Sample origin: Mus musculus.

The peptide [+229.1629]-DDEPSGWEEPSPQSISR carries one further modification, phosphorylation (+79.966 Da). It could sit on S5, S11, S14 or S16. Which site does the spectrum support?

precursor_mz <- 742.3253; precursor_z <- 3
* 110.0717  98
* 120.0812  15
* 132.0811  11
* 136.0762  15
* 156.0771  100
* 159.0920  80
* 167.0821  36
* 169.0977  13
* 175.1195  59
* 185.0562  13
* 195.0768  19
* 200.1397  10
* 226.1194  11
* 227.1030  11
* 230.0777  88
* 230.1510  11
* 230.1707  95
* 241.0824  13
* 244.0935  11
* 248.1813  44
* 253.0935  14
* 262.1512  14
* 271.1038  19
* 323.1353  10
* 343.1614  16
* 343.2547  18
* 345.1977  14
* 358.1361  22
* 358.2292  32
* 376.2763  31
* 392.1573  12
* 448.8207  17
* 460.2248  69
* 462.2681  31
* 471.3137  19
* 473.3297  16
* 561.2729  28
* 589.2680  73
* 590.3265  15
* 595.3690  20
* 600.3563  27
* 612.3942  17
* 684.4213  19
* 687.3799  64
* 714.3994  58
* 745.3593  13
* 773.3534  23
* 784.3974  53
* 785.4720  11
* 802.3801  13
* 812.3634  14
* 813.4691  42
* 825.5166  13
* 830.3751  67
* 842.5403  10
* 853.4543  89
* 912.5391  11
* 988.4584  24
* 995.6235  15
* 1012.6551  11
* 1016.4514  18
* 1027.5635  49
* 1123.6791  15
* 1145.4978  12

On the basis of y4+ at 462.2681, y5+ at 590.3265 and y6+ at 687.3799, the site that fits is S11, not S14. Placement on S11 fits y4+ at 462.2681, y5+ at 590.3265 and y6+ at 687.3799; placement on S16 does not. With the modification on S11 there is a fit to b5+ at 773.3534, b6+ at 830.3751 and b7+ at 1016.4514; with it on S5 there is not. Modified at S11: [+229.1629]-DDEPSGWEEPS[+79.9663]PQSISR.

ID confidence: 99%
Marked peaks: 159.0920 W immonium, 175.1195 y1+, 230.1707 whole tag, 262.1512 y2+, 345.1977 b1+, 460.2248 b2+, 462.2681 y4+, 561.2729 a3+, 589.2680 b3+, 590.3265 y5+, 687.3799 y6+, 745.3593 a5+, 773.3534 b5+, 802.3801 a6+, 812.3634 b6-H2O+, 830.3751 b6+, 853.4543 y8-H3PO4+, 988.4584 a7+, 1016.4514 b7+, 1145.4978 b8+